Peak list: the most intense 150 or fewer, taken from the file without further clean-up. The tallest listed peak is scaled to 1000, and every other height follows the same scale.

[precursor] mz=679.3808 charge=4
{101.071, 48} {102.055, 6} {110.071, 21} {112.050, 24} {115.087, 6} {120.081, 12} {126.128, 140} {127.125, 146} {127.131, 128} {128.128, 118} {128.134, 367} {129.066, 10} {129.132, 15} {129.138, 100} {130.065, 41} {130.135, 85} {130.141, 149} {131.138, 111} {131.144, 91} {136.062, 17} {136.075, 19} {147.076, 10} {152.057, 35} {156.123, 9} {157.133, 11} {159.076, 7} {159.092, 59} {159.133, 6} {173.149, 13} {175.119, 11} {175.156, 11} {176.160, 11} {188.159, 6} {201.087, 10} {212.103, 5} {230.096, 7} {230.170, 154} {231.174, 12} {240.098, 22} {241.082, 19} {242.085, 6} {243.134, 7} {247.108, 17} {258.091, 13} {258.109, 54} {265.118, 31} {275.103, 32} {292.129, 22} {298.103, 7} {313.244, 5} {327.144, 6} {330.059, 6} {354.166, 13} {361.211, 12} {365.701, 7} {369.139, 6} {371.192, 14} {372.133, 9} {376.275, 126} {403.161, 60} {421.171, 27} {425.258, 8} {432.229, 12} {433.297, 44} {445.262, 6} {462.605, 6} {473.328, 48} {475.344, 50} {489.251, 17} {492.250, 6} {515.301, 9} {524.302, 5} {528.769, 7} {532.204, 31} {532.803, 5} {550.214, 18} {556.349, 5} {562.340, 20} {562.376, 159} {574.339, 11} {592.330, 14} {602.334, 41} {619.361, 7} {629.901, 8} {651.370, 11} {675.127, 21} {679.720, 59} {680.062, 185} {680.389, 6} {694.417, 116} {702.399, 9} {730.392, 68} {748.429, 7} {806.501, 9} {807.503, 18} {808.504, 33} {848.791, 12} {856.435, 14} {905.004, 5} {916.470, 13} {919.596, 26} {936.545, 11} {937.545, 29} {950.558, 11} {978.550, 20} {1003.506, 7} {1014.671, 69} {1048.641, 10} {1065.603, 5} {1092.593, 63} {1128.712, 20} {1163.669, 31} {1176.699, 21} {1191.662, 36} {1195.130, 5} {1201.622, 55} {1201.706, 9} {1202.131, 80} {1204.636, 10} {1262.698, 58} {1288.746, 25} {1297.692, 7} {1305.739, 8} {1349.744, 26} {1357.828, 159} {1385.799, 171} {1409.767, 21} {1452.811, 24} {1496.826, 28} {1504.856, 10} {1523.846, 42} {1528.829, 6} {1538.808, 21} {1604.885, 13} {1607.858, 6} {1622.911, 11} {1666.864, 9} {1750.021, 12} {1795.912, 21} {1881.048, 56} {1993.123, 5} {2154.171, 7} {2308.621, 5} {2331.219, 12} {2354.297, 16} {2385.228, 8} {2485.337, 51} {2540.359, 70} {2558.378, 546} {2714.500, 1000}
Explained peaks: 376.275 y1 +K[+229.1629], 433.297 y2 +G, 562.340 y3 +E, 919.596 y4 +K[+229.1629], 1048.641 y5 +E, 1176.699 y6 +Q, 1305.739 y7 +E, 1452.811 y8 +F, 1523.846 y9 +A, 1622.911 y10 +V, 2354.297 y14, 361.211 b1 +[+229.1629]-M, 492.250 b2 +M, 425.258 b3++ +K[+229.1629], 978.550 b4 +E, 1092.593 b5 +N, 1191.662 b6 +V, 1262.698 b7 +A, 1409.767 b8 +F, 1538.808 b9 +E, 1666.864 b10 +Q, 1795.912 b11 +E, 950.558 a4, 1163.669 a6, 675.127 parent-NH3++++, 2714.500 parent, 101.071 immonium Q, 102.055 immonium E, 120.081 immonium F, 230.170 tag ion, 126.128 tag reporter, 127.125 tag reporter, 127.131 tag reporter, 128.128 tag reporter, 128.134 tag reporter, 129.132 tag reporter, 129.138 tag reporter, 130.135 tag reporter, 130.141 tag reporter, 131.138 tag reporter, 131.144 tag reporter, 231.174 tag ion iso1
Putative peptide: [+229.1629]-MMK[+229.1629]ENVAFEQEK[+229.1629]EGK[+229.1629], probability 90%
Mods: a TMT 6/10/11-plex tag on the N-terminus, a TMT 6/10/11-plex tag on K3, a TMT 6/10/11-plex tag on K12 and a TMT 6/10/11-plex tag on K15
Calculated mass: 2713.4954 Da
Intensity explained: 51%
Bond coverage: 14 of 14
Protein: Serine beta-lactamase-like protein LACTB, mitochondrial (LACTB, P83111)
Protein's organism: Homo sapiens
Order not shown by the fragments: none

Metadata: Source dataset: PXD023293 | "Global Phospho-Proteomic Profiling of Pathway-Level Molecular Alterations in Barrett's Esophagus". The sample derives from Homo sapiens. The sample: material: esophageal biopsy; multiplexed: Barrett's esophagus, paired adjacent normal and non-Barrett's control biopsies. Protease: trypsin. Source instrument: Q Exactive HF-X. These are deconvoluted peaks, so an ion of higher charge, the precursor included, can appear at its 1+ m/z.